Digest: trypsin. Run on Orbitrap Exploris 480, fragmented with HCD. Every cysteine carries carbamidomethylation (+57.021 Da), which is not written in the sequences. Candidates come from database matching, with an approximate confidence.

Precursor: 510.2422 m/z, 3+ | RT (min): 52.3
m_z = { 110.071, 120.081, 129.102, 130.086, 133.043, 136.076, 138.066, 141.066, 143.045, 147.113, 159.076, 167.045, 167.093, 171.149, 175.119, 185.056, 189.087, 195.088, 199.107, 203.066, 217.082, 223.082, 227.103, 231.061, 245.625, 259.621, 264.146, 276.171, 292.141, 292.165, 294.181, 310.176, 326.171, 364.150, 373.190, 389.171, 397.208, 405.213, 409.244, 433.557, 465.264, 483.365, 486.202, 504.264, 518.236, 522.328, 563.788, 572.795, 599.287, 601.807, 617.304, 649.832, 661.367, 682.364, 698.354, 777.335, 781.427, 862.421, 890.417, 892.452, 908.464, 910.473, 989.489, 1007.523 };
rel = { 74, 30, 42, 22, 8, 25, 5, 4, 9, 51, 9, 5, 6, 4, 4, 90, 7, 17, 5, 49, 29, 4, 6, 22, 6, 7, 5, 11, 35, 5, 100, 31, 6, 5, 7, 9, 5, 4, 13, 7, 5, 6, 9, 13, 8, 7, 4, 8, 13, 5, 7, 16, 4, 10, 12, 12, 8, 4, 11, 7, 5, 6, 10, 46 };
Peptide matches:
* DDPGHPEVCIVYK (0.99)
Modified residues: only the fixed ones | Theoretical neutral mass: 1527.7028 Da
Explained peaks:
110.071 → imm(H)
129.102 → y1-H2O
130.086 → y1-NH3
133.043 → imm(C(cam))
136.076 → imm(Y)
147.113 → y1
167.093 → int. GH-CO
195.088 → int. GH
199.107 → int. PE-CO
203.066 → a2
227.103 → int. PE
231.061 → b2
292.141 → int. PGH
292.165 → y2-H2O
310.176 → y2
326.171 → int. PEV
373.190 → int. VCI
409.244 → y3
433.557 → y11+++
486.202 → int. PEVC
504.264 → y8++
518.236 → int. PGHPE
522.328 → y4
563.788 → y9-H2O++
572.795 → y9++
599.287 → int. PEVCI
617.304 → int. PGHPEV
649.832 → y11++
682.364 → y5
698.354 → int. PEVCIV
781.427 → y6
892.452 → y7-H2O
910.473 → y7
1007.523 → y8